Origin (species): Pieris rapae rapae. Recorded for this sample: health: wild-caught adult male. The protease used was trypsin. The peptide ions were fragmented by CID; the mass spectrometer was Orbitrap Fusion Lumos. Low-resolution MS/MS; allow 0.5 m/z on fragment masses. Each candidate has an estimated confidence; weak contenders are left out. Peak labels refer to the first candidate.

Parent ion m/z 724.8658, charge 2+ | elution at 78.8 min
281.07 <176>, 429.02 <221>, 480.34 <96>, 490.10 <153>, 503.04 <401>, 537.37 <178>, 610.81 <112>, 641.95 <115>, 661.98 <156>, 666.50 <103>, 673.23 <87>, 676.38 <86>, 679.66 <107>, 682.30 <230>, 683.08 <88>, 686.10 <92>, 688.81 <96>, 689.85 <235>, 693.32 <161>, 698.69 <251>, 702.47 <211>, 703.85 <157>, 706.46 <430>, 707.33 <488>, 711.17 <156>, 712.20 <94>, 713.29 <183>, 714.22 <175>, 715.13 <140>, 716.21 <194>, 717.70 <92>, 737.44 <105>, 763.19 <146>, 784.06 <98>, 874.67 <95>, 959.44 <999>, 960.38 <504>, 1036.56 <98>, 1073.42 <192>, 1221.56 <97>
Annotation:
763.19  y7
959.44  y9
480.34  y9++
1073.42  y10
537.37  y10++
610.81  y11++
490.10  b4
686.10  b6
960.38  y9 M+1
Best candidate: LDFNPVTDELTGK (90%)
Mods: none
Formula: C64H101N15O23
Mass error: -1.7 ppm
Intensity explained: 32%
Cleavages seen: 4 of 12